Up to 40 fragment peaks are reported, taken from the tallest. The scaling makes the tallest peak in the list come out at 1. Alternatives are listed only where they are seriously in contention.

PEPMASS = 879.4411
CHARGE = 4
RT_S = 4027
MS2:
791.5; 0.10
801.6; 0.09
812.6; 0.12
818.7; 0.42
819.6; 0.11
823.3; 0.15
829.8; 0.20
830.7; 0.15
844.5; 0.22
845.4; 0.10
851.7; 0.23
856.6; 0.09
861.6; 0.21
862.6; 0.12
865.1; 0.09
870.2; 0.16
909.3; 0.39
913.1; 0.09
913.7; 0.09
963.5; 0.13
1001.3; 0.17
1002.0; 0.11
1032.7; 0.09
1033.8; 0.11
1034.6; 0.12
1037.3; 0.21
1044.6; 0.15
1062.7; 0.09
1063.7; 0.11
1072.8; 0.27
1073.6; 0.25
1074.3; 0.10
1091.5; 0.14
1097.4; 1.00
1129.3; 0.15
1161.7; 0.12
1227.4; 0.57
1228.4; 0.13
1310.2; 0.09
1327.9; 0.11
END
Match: LIASENYASLPVLATM[Oxidation]GTWFSDKYAEGTIGHR, fairly confident
Elemental formula: C158H240N40O49S; Monoisotopic mass: 3513.7239 Da; Mass error: +3.3 ppm; Matched intensity: 31%; Backbone bonds with an ion: 6 of 31; Protein match: Serine hydroxymethyltransferase (glyA, U1FBK2); Observed mass: 3513.735 Da; Residues whose order the peaks leave open: L1-Y7, A8-L10, P11-V12, T15-M16, G17-R32
Peak identities: 913.1 y_16++ | 1037.3 y_18++ | 1072.8 y_19++ | 1129.3 y_20++ | 1227.4 y_22++ | 818.7 y_22+++ | 909.3 y_25+++ | 791.5 b_7 | 1062.7 b_10

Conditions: The sample was obtained from Cutibacterium granulosum DSM 20700. The proteins were cleaved with trypsin. Acquired on Orbitrap Fusion Lumos with CID. Fragment m/z values are accurate only to about 0.5.